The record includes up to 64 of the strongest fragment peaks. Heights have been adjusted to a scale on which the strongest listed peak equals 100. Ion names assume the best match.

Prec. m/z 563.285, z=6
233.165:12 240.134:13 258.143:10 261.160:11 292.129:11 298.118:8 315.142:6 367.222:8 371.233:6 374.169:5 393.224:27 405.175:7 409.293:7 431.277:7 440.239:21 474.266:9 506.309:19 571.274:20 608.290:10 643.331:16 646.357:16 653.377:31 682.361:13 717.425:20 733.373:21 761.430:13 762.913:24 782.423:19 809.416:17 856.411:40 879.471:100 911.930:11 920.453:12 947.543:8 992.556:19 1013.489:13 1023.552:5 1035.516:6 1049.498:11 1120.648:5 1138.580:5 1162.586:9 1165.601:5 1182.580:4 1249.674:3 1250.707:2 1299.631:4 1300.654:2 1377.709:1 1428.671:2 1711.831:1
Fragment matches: 431.277 [y3], 920.453 [y7], 1049.498 [y8], 1162.586 [y9], 1299.631 [y10], 1428.671 [y11], 1711.831 [y13], 856.411 [y13^2], 571.274 [y13^3], 1013.489 [y15^2], 474.266 [b5], 911.930 [y14-NH3^2], 405.175 [internal AAFD]
Proposed peptides:
- ALAAFDPHKADLVWQPWEHLESSWEKQR (prob. 90%)
Modified residues: none
Calculated monoisotopic mass: 3373.6632 Da
Share of listed intensity explained: 22%
Organism: Mus musculus
Precursor neutral mass: 3373.666 Da

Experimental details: Sample origin: Mus musculus. Experimental condition: material: nuclear extract; extract: GFP-trap immunoprecipitate. Digestion protease: trypsin. Instrument = Q Exactive HF-X; fragmentation = HCD.